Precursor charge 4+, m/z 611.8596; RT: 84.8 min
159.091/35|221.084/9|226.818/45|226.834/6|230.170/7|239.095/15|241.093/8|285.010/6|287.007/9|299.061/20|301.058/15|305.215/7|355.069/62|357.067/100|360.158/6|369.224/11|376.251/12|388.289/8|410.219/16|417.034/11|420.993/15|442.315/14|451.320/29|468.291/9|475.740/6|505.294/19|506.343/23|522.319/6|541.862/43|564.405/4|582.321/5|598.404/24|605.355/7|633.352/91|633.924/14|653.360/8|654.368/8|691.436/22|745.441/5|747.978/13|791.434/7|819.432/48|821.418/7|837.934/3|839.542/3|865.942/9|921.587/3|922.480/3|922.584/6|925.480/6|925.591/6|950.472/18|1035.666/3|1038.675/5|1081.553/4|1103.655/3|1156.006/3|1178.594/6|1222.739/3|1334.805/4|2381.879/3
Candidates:
1. (+304.21)-AEQWMLDALAQK(+304.21)K(+304.21) - tentative
2. (+304.21)-AEQWMIDALAQK(+304.21)K(+304.21) - tentative
Ions assigned for the leading candidate:
imm(W) 159.091
whole tag 305.215
internal-MLD 360.158
b1+ 376.251
y2++ 442.315
y1+ 451.320
b2+ 505.294
y3++ 506.343
y4++ 541.862
y5++ 598.404
a3+ 605.355
b3+ 633.352
y6++ 633.924
y7++ 691.436
y8++ 747.978
a4+ 791.434
b4+ 819.432
a5+ 922.480
b5+ 950.472

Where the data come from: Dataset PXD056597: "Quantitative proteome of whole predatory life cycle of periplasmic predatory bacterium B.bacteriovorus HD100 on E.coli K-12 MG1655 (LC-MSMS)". The material is from Bdellovibrio bacteriovorus HD100. Conditions of this sample: strain: HD100 and K-12 MG1655; material: cell pellet; genotype: wild type; medium: Ca/HEPES buffer. The digest was prepared with trypsin. Spectrometer: Orbitrap Fusion Lumos.